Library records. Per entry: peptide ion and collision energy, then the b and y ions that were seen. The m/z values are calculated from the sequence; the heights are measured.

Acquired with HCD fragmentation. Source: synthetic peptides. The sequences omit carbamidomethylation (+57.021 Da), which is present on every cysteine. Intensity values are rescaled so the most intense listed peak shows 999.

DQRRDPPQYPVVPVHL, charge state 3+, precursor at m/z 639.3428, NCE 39
```
132.102: 460 "y1"
244.093: 103 "b2"
269.161: 999 "y2"
278.651: 161 "b4^2"
336.165: 510 "b5^2"
400.194: 123 "b3"
465.282: 209 "y4"
497.247: 121 "b8^2"
556.295: 163 "b4"
578.778: 194 "b9^2"
627.305: 117 "b10^2"
671.322: 390 "b5"
676.839: 497 "b11^2"
726.373: 474 "b12^2"
774.900: 182 "b13^2"
824.434: 131 "b14^2"
```

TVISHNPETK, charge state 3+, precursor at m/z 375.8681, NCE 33
```
147.113: 999 "y1"
201.123: 433 "b2"
248.160: 558 "y2"
363.182: 433 "y6^2"
406.698: 555 "y7^2"
463.241: 108 "y8^2"
474.256: 870 "y4"
588.299: 615 "y5"
725.358: 159 "y6"
812.390: 203 "y7"
```

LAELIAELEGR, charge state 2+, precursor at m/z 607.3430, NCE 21
```
175.119: 19 "y1"
185.128: 252 "b2"
232.140: 154 "y2"
314.171: 388 "b3"
361.183: 165 "y3"
394.219: 18 "y7^2"
427.255: 513 "b4"
450.761: 21 "y8^2"
474.267: 168 "y4"
515.282: 158 "y9^2"
540.339: 459 "b5"
550.801: 21 "y10^2"
603.310: 360 "y5"
611.376: 155 "b6"
674.347: 999 "y6"
740.419: 96 "b7"
787.431: 508 "y7"
853.503: 68 "b8"
900.515: 186 "y8"
982.546: 64 "b9"
1029.557: 188 "y9"
1100.595: 41 "y10"
```

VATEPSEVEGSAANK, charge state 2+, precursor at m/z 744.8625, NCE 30
```
147.113: 122 "y1"
171.113: 280 "b2"
261.156: 55 "y2"
272.160: 236 "b3"
332.193: 37 "y3"
401.203: 106 "b4"
403.230: 32 "y4"
496.238: 24 "y10^2"
544.765: 570 "y11^2"
547.283: 124 "y6"
609.286: 29 "y12^2"
676.326: 149 "y7"
775.394: 232 "y8"
904.437: 94 "y9"
942.441: 40 "b9"
991.469: 96 "y10"
999.463: 124 "b10"
1088.522: 999 "y11"
1217.564: 83 "y12"
1318.612: 75 "y13"
```

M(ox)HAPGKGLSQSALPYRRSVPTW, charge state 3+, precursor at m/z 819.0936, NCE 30
```
285.102: 357 "b2"
356.139: 372 "b3"
403.198: 25 "y3"
502.266: 5 "y4"
745.399: 9 "y6"
824.434: 13 "y14^2"
880.976: 12 "y15^2"
909.487: 75 "y16^2"
973.534: 15 "y17^2"
1002.045: 33 "y18^2"
1050.571: 999 "y19^2"
1086.090: 338 "y20^2"
1154.619: 17 "y21^2"
```

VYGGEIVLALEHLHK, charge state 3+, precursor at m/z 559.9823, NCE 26
```
147.113: 47 "y1"
263.139: 186 "b2"
284.172: 45 "y2"
320.160: 16 "b3"
388.724: 10 "y6^2"
397.256: 20 "y3"
480.785: 28 "y8^2"
506.225: 14 "b5"
530.319: 43 "y9^2"
534.315: 40 "y4"
586.861: 51 "y10^2"
619.309: 39 "b6"
651.382: 17 "y11^2"
663.357: 75 "y5"
679.893: 62 "y12^2"
697.888: 41 "b13^2"
708.404: 999 "y13^2"
718.377: 41 "b7"
776.441: 86 "y6"
789.936: 396 "y14^2"
831.461: 11 "b8"
847.478: 144 "y7"
960.562: 140 "y8"
1059.631: 79 "y9"
1172.715: 15 "y10"
```

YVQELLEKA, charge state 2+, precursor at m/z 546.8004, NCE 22
```
218.150: 122 "y2"
263.139: 502 "b2"
347.193: 83 "y3"
391.198: 131 "b3"
415.735: 173 "y7^2"
460.277: 102 "y4"
465.269: 45 "y8^2"
502.277: 158 "b8^2"
520.240: 67 "b4"
573.361: 83 "y5"
633.324: 107 "b5"
702.403: 215 "y6"
746.408: 111 "b6"
830.462: 999 "y7"
875.451: 194 "b7"
929.530: 74 "y8"
```